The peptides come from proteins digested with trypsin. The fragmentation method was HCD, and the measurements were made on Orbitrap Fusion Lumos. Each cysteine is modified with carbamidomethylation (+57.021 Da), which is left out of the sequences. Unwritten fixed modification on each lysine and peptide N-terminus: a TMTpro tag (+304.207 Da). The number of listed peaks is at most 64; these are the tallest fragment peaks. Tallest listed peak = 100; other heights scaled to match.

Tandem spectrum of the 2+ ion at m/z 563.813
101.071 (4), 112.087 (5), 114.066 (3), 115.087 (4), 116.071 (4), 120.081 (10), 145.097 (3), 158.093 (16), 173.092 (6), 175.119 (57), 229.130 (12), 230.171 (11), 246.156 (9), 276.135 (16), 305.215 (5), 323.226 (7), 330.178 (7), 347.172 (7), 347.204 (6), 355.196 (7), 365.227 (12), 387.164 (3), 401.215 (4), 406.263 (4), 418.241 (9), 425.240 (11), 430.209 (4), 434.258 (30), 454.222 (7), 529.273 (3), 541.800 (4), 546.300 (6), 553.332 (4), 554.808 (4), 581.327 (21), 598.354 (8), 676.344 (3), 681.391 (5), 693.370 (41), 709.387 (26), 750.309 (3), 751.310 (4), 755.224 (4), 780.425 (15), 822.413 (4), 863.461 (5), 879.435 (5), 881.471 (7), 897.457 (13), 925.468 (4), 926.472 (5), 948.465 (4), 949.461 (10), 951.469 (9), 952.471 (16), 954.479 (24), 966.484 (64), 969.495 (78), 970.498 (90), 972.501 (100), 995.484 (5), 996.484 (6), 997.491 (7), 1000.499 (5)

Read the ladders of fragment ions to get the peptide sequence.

The precursor is at m/z 563.813, its charge is 2+, and its neutral mass is 1125.611 Da.

y fragments, read from the C-terminus, starting with one water and one proton (19.018):
y1 175.119: +156.101 = R
y2 246.156: +71.037 = A
y3 347.204: +101.048 = T
y4 418.241: +71.037 = A
y5 546.300: +128.059 = Q
y6 693.370: +147.070 = F
From: last y ion; to: whole peptide (MH+); difference: 433.25 = E with the terminal +304.21

b series, N-terminal end first, starting from the mass of a proton (1.007):
b1 434.258: +433.251 = E with the terminal +304.21
b2 581.327: +147.069 = F
b3 709.387: +128.060 = Q
b4 780.425: +71.038 = A
b5 881.471: +101.046 = T
Step from the final b ion to the whole peptide (MH+ - H2O): 227.14 = a gap (could be A + R, or L/I + N, or Q + V, in either order)

Answer: the peptide is EFQATAR, with calculated mass 1125.610 Da.

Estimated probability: 0.99
Peak labels: 101.071 = imm(Q) | 112.087 = imm(R-17) | 120.081 = imm(F) | 158.093 = y1-17 | 175.119 = y1 | 229.130 = y2-17 | 246.156 = y2 | 305.215 = whole tag | 330.178 = y3-17 | 347.172 = FQA internal | 347.204 = y3 | 401.215 = y4-17 | 406.263 = a1 | 418.241 = y4 | 434.258 = b1 | 529.273 = y5-17 | 546.300 = y5 | 553.332 = a2 | 554.808 = p-18^2+ | 581.327 = b2 | 676.344 = y6-17 | 681.391 = a3 | 693.370 = y6 | 709.387 = b3 | 780.425 = b4 | 863.461 = b5-18 | 881.471 = b5